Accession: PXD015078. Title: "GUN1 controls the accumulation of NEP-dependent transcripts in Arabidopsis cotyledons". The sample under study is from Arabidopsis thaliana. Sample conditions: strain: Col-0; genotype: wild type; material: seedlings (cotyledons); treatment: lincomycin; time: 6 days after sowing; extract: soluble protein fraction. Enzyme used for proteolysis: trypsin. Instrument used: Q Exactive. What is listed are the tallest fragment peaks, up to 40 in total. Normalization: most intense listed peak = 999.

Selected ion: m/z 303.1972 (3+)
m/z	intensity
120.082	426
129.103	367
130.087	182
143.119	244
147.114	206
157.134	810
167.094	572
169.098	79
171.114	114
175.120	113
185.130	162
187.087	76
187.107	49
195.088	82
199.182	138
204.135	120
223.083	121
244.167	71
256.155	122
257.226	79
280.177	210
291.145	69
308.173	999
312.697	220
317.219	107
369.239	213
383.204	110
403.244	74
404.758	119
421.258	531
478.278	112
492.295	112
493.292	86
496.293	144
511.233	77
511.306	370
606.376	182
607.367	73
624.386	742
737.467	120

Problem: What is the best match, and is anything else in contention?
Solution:
* GLIHIGLGK: 0.99

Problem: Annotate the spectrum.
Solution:
147.11	y1
204.14	y2
317.22	y3
244.17	y5(2+)
624.39	y6
312.70	y6(2+)
737.47	y7
369.24	y7(2+)
171.11	b2
421.26	b4
129.10	y1-H2O
130.09	y1-NH3
187.11	y2-NH3
403.24	b4-H2O
143.12	a2
308.17	int HIG

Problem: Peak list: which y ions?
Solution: y1, y2, y3, y5, y6 and y7.

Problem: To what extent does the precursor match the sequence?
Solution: The m/z calculates to 303.1956, so the error is +5.1 ppm.

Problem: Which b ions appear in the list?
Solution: b2 and b4.

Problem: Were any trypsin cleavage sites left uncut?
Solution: None.